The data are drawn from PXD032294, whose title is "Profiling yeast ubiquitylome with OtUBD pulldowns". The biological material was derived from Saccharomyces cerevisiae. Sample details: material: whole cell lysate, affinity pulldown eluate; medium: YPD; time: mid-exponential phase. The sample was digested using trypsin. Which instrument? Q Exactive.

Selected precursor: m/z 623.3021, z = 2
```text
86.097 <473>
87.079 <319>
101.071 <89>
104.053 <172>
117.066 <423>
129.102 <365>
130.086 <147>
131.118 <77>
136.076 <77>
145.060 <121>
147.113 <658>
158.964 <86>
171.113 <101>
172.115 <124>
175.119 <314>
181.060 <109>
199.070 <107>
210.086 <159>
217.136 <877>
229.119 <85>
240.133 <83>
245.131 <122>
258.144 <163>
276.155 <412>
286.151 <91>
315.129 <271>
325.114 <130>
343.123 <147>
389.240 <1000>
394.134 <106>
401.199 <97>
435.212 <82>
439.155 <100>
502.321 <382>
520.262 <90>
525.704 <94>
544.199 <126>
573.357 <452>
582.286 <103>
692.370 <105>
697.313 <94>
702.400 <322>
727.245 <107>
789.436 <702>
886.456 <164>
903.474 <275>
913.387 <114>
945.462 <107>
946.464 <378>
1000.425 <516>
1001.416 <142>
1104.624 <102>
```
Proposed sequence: [Gln->pyro-Glu]-QSGSNSEAILEK, 0.99
Error: +1.0 ppm
Bonds covered: 9 of 11
Source protein: Phospholipid-transporting ATPase DNF1 (DNF1, P32660)
Protein positions: 884-895
Residues whose order the peaks leave open: Q1-S2, G3-S4
Ions assigned:
- y1, 147.113
- y2, 276.155
- y3, 389.240
- y4, 502.321
- y5, 573.357
- y6, 702.400
- y7, 789.436
- y8, 903.474
- b2, 199.070
- b4, 343.123
- b6, 544.199
- y1-H2O, 129.102
- y1-NH3, 130.086
- y2-H2O, 258.144
- y8-NH3, 886.456
- b2-H2O, 181.060
- b4-H2O, 325.114
- b5-H2O, 439.155
- b8-NH3, 727.245
- a4, 315.129
- internal SG-CO, 117.066
- internal SG, 145.060
- internal SEAI, 401.199
- immonium L/I, 86.097
- immonium Q, 101.071